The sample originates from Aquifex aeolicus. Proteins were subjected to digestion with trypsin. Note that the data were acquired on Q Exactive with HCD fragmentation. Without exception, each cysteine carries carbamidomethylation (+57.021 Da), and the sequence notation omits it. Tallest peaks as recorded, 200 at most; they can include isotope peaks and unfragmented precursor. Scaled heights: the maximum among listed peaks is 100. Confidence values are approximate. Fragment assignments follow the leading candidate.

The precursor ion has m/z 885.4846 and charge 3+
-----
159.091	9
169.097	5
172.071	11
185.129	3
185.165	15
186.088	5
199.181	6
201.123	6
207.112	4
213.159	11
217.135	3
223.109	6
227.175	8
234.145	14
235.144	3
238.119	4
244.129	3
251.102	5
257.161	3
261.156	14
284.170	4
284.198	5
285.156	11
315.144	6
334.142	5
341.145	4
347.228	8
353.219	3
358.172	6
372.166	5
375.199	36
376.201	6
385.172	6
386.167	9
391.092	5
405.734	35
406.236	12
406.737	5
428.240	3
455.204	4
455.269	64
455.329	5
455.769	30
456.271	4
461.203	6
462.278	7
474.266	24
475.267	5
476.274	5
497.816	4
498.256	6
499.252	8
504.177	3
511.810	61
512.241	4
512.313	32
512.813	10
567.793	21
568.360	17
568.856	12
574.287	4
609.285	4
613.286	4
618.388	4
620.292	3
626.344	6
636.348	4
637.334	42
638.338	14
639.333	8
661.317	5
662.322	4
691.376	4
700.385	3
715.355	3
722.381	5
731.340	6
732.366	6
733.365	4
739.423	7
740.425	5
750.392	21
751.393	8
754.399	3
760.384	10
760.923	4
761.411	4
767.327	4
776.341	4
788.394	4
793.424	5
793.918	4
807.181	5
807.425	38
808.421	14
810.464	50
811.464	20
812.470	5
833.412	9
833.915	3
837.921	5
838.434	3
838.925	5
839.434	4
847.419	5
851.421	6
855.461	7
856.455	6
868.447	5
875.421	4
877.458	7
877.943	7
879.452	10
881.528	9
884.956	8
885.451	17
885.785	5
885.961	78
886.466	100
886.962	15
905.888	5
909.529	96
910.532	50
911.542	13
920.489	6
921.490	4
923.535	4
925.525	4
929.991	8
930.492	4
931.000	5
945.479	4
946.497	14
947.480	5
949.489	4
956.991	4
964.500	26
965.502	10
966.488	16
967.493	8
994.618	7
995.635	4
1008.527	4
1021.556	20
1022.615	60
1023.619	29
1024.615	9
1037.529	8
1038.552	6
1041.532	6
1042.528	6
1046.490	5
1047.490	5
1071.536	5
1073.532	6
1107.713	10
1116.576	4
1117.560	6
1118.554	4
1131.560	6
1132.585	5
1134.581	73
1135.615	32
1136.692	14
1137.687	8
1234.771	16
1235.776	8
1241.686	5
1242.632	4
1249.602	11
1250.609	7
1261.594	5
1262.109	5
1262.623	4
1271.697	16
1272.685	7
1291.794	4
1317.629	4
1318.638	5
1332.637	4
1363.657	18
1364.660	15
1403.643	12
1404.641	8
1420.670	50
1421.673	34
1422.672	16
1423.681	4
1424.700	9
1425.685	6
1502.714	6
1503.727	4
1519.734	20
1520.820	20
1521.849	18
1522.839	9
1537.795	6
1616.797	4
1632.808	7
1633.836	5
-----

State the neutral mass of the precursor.
It is 2653.432 Da, since (m/z − 1.00728) × 3 gives that value.

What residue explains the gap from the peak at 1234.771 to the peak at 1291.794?
That is a gap of 57.023, so it matches glycine (G) (residue mass 57.021).

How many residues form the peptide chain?
25 amino acid residues.

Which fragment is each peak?
261.156 y2, 375.199 y3, 474.266 y4, 637.334 y5, 879.452 y7, 966.488 y8, 1037.529 y9, 1134.581 y10, 567.793 y10++, 1249.602 y11, 1363.657 y12, 1420.670 y13, 1519.734 y14, 760.384 y14++, 1632.808 y15, 626.344 b6, 739.423 b7, 810.464 b8, 405.734 b8++, 909.529 b9, 455.269 b9++, 1022.615 b10, 511.810 b10++, 568.360 b11++, 1234.771 b12, 1291.794 b13, 760.923 b15++, 244.129 y2-NH3, 358.172 y3-NH3, 1116.576 y10-H2O, 1117.560 y10-NH3, 1403.643 y13-NH3, 1502.714 y14-NH3, 949.489 y18-H2O++, 793.424 b8-NH3, 994.618 a10, 169.097 int(PA), 172.071 int(GN), 185.129 int(AL), 185.165 int(VI-CO), 199.181 int(IL-CO), 213.159 int(VI), 227.175 int(IL), 284.198 int(LAV), 353.219 int(PALA), 385.172 int(PASE), 386.167 int(VGND), 498.256 int(PASEI), 661.317 int(PASEIY), 376.201 y3 iso1, 406.236 b8++ iso1, 406.737 b8++ iso2, 455.769 b9++ iso1, 456.271 b9++ iso2, 475.267 y4 iso1, 512.313 b10++ iso1, 512.813 b10++ iso2, 638.338 y5 iso1, 662.322 int(PASEIY) iso1, 740.425 b7 iso1, 811.464 b8 iso1, 812.470 b8 iso2, 910.532 b9 iso1, 911.542 b9 iso2, 967.493 y8 iso1, 1023.619 b10 iso1, 1024.615 b10 iso2, 1235.776 b12 iso1, 1250.609 y11 iso1, 1364.660 y12 iso1, 1404.641 y13-NH3 iso1, 1421.673 y13 iso1, 1422.672 y13 iso2, 1423.681 y13 iso3, 1503.727 y14-NH3 iso1

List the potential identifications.
  GFRPPALAVILVGNDPASEIYVNNK	99%

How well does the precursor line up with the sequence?
The error is +3.5 ppm relative to the theoretical m/z of 885.4815.